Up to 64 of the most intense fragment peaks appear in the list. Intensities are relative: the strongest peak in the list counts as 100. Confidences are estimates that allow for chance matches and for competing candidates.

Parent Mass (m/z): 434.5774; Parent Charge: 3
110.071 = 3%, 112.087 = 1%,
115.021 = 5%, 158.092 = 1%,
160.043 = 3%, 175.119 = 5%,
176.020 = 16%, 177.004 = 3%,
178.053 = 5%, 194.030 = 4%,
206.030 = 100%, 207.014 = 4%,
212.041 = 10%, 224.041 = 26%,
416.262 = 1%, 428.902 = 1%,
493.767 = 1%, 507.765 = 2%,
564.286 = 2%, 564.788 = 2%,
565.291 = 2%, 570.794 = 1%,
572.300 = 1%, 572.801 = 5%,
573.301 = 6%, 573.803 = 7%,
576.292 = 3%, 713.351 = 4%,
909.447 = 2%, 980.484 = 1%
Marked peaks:
* 175.119 = y1 +R
* 416.262 = y4 +GAL
* 576.292 = y5 +C(+57.02)
* 713.351 = y6 +H
* 507.765 = b7²⁺
* 158.092 = y1-NH3
* 909.447 = y8-NH3
* 428.902 = precursor-NH3³⁺
* 110.071 = imm(H)
* 112.087 = imm(R-NH3)
Putative IDs:
#1 (+304.21)-AGRHC(+57.02)GALR (high, 90%)
Elemental formula: C47[13C]7H93N19[15N]2O14S
Calculated monoisotopic mass: 1300.7107 Da
Intensity explained: 10%
Bond coverage: 5 of 8
Protein match: Large ribosomal subunit protein eL15 (Rpl15, Q9CZM2)
Location: 106-114
Protein's organism: Mus musculus
Residues whose order the peaks leave open: A1-R3, G6-A7

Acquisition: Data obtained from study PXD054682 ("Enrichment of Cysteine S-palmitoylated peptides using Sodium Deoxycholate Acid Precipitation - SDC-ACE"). Species in the dataset: Acyrthosiphon pisum and Mus musculus. Experimental condition: material: tissue membrane protein fraction (pooled TMT mix of six tissues); tmt channels: kidney, heart, brain, liver, brown adipose tissue, white adipose tissue (2 replicates each), tissue mixture; extract: SDC-ACE enriched de-palmitoylated peptides; method: TMTpro labelling, high pH RP fractionation, Orbitrap Exploris 480, HCD; fraction: high pH fraction 04. The enzyme used for digestion was trypsin. The technique used to fragment the peptides was HCD.